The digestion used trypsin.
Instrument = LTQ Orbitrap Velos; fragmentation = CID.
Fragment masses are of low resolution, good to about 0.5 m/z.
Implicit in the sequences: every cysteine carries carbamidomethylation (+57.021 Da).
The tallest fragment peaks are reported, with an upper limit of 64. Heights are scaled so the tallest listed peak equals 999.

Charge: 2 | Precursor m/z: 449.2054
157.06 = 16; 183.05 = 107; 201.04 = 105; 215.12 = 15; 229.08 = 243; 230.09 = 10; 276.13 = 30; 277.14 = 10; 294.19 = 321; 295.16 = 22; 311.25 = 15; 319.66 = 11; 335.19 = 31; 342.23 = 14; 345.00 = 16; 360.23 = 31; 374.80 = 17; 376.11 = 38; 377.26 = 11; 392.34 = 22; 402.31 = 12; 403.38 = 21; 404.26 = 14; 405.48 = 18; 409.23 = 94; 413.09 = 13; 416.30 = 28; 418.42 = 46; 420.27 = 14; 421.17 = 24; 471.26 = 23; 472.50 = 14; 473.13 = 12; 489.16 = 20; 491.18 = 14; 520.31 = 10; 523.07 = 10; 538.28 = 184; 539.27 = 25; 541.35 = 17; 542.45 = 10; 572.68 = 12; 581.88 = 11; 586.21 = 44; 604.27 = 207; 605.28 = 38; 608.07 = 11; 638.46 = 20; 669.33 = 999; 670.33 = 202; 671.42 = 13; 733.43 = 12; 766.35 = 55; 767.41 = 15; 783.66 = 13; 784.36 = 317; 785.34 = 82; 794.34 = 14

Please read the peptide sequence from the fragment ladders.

Precursor m/z 449.2054, charge 2+, neutral mass 896.396 Da.

y series, C-terminal residue first, counted from water plus a proton (19.018):
y2 294.19: +275.17 = maybe C(+57.02) + D, or F + K/Q, or K/Q + M(+15.99); order not shown
y3 409.23: +115.04 = D
y4 538.28: +129.05 = E
y5 669.33: +131.05 = M
y6 784.36: +115.03 = D
From the final y ion to the full peptide (MH+): 113.04 = L/I

From the N-terminus, the b series, with one proton (1.007) as its origin:
b2 229.08: +228.07 = maybe D + L/I, or E + V, or M + P, or N + N; order not shown
b3 360.23: +131.15 = M
b4 489.16: +128.93 = E
b5 604.27: +115.11 = D
Final b -> MH+ less water: 275.12 = maybe C(+57.02) + D, or F + K/Q, or K/Q + M(+15.99); order not shown

Sequence with mass gaps: LDMED[275.17 Da]. L stands for leucine or isoleucine, which have the same mass.

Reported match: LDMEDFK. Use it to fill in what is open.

- FK: calculated 275.163, observed 275.17
Peptide mass: 896.395 Da (calculated).

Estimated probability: 99%
Annotated peaks: 294.19 y2 | 409.23 y3 | 538.28 y4 | 669.33 y5 | 335.19 y5++ | 784.36 y6 | 229.08 b2 | 360.23 b3 | 489.16 b4 | 604.27 b5 | 276.13 y2-H2O | 392.34 y3-NH3 | 766.35 y6-H2O | 471.26 b4-H2O | 586.21 b5-H2O | 201.04 a2 | 539.27 y4 iso1 | 605.28 b5 iso1 | 670.33 y5 iso1 | 767.41 y6-H2O iso1 | 785.34 y6 iso1